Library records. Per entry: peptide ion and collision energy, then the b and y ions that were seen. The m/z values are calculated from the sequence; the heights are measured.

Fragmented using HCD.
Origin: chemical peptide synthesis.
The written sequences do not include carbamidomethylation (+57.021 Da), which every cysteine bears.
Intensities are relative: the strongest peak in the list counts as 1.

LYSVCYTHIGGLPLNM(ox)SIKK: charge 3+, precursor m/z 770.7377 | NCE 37
147.113 = 0.25 <y1>
275.208 = 0.54 <y2>
277.155 = 1.00 <b2>
364.187 = 0.38 <b3>
388.292 = 0.09 <y3>
473.773 = 0.27 <y8++>
475.324 = 0.18 <y4>
622.359 = 0.14 <y5>
712.408 = 0.17 <y13++>
736.402 = 0.35 <y6>
762.932 = 0.05 <y14++>
849.486 = 0.13 <y7>
924.479 = 0.16 <y16++>
946.539 = 0.74 <y8>
1017.529 = 0.21 <y18++>
1024.456 = 0.12 <b8>
1099.061 = 0.08 <y19++>
1116.645 = 0.15 <y10>
1137.540 = 0.07 <b9>
1173.666 = 0.79 <y11>
1251.583 = 0.15 <b11>
1286.750 = 0.30 <y12>
1364.667 = 0.05 <b12>
1423.809 = 0.07 <y13>

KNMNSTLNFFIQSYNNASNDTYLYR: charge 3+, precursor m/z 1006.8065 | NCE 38
175.119 = 0.96 <y1>
338.182 = 0.36 <y2>
374.186 = 0.11 <b3>
451.266 = 0.27 <y3>
525.755 = 0.12 <b9++>
614.330 = 0.32 <y4>
676.308 = 0.20 <b6>
715.377 = 1.00 <y5>
789.392 = 0.13 <b7>
830.404 = 0.27 <y6>
903.435 = 0.38 <b8>
944.447 = 0.16 <y7>
1031.479 = 0.57 <y8>
1050.504 = 0.28 <b9>
1102.516 = 0.42 <y9>
1197.572 = 0.16 <b10>
1216.559 = 0.22 <y10>
1330.602 = 0.28 <y11>
1493.666 = 0.20 <y12>
1580.698 = 0.10 <y13>

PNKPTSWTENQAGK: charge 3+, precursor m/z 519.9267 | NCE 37
147.113 = 0.44 <y1>
204.134 = 0.47 <y2>
212.103 = 0.72 <b2>
275.171 = 0.55 <y3>
340.198 = 0.36 <b3>
403.230 = 0.16 <y4>
406.208 = 0.09 <b7++>
517.273 = 0.68 <y5>
521.254 = 0.07 <b9++>
578.275 = 0.10 <b10++>
609.791 = 0.08 <y11++>
625.330 = 0.11 <b6>
646.315 = 0.70 <y6>
747.363 = 1.00 <y7>
811.410 = 0.10 <b7>
933.442 = 0.16 <y8>
1020.474 = 0.08 <y9>
1121.522 = 0.05 <y10>
1218.575 = 0.16 <y11>

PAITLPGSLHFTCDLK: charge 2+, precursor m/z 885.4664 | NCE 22
147.113 = 0.03 <y1>
169.097 = 0.04 <b2>
260.197 = 0.08 <y2>
282.181 = 0.08 <b3>
383.229 = 0.15 <b4>
496.313 = 0.37 <b5>
637.814 = 0.08 <y11++>
744.879 = 0.12 <y13++>
755.872 = 0.03 <b14++>
801.421 = 0.04 <y14++>
920.429 = 0.04 <y7>
1177.567 = 0.04 <y10>
1274.620 = 1.00 <y11>
1387.704 = 0.03 <y12>
1488.752 = 0.09 <y13>